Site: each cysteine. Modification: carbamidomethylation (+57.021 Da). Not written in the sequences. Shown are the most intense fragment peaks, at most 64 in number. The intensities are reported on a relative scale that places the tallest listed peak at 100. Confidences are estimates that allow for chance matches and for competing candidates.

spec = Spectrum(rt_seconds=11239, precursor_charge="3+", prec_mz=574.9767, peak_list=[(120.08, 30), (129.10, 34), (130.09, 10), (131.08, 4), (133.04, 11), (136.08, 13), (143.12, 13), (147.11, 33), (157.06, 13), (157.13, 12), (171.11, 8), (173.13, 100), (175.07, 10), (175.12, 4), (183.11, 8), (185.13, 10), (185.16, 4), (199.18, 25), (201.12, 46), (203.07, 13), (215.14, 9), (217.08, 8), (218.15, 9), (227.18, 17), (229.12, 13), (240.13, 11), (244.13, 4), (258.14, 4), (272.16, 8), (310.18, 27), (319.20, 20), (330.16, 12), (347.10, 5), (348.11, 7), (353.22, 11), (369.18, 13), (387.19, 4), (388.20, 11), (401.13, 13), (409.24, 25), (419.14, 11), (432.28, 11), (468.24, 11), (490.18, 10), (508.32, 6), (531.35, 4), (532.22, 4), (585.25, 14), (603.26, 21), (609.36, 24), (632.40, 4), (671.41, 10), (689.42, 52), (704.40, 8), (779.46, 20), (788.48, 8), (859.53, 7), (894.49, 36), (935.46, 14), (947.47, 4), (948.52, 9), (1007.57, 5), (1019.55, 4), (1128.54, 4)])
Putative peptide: SDSEIALLDGLTVVYK
How sure: almost certain, 99%
Modified residues: none
Elemental formula: C77H127N17O27
Monoisotopic mass: 1721.9087 Da
Precursor error: -0.3 ppm
Matched intensity: 36%
Bonds covered: 11 of 15
Stretches of unproven order: S1-D2, S3-E4, G10-L11, T12-V13
Fragment matches: 129.10: y1-H2O, 130.09: y1-NH3, 136.08: Y immonium, 147.11: y1, 175.07: a2, 203.07: b2, 272.16: int. GLT, 310.18: y2, 330.16: int. SEI, 401.13: b4-H2O, 409.24: y3, 419.14: b4, 532.22: b5, 585.25: b6-H2O, 603.26: b6, 609.36: y5, 779.46: y7, 894.49: y8, 1007.57: y9

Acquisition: Derived from Taeniopygia guttata. Conditions of this sample: run type: fraction series; extract: RIPA buffer protein extract, SDS-PAGE in-gel tryptic digest. Protease: trypsin. The fragmentation method was HCD, and the measurements were made on Q Exactive.